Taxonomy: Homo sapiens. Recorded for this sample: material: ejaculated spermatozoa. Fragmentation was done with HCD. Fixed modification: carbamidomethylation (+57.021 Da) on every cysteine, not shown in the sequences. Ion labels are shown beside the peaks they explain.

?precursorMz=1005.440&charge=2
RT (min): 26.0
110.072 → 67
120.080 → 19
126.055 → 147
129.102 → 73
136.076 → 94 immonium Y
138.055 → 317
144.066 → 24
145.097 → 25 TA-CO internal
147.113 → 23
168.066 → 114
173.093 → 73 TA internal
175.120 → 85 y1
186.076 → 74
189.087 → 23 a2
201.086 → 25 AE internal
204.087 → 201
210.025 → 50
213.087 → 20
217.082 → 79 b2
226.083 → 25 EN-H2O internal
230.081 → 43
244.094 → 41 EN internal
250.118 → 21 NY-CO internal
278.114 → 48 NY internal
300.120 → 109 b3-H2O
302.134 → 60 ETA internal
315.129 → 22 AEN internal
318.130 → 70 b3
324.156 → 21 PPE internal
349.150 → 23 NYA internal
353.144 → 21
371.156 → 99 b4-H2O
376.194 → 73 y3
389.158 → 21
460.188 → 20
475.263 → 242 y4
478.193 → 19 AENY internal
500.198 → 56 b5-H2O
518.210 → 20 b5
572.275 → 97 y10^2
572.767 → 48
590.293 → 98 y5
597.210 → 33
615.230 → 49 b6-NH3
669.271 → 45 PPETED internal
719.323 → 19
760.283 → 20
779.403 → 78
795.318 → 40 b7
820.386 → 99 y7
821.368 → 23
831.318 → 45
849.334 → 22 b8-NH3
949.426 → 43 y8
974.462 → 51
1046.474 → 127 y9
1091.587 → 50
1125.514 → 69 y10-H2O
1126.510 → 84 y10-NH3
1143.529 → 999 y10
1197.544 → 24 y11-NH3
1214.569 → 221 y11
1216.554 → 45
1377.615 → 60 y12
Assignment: SETAENYAPPETEDVSNR as its M+1 isotope
ID confidence: 0.90
Close rivals: nothing close
Modifications: none
Chemical formula: C82H125N23O36
Calculated monoisotopic mass: 2007.8658 Da
Share of listed intensity explained: 68%
Bond coverage: 13 of 17
Protein match: Sperm acrosome membrane-associated protein 1 (SPACA1, Q9HBV2)
Stretches of unproven order: S1-E2, A4-E5, T12-E13, S16-N17